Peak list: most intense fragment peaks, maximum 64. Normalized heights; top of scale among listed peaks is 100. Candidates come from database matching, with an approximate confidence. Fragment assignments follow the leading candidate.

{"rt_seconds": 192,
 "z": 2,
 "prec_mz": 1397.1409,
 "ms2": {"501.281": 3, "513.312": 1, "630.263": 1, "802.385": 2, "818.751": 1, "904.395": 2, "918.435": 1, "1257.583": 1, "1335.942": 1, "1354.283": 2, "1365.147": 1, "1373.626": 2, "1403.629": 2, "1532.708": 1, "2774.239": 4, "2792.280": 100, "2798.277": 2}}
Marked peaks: 501.28 [y(4)], 802.39 [y(7) +GPM[Oxidation]], 1532.71 [y(14)], 904.40 [b(9)], 2792.28 [precursor]
Potential peptides:
1. NMVTGAAQMDGAILVC[Carbamidomethyl]AATDGPM[Oxidation]PQTR as its M+1 isotope: 50%
2. anything else: 50%

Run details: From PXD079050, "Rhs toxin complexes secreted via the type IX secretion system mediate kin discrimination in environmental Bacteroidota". Sample source (organism): Chryseobacterium nematophagum. Sample details: material: culture supernatant (secreted proteins); genotype: wild type; time: overnight culture; extract: TCA precipitation. Proteolytic enzyme: trypsin. Acquired on timsTOF HT.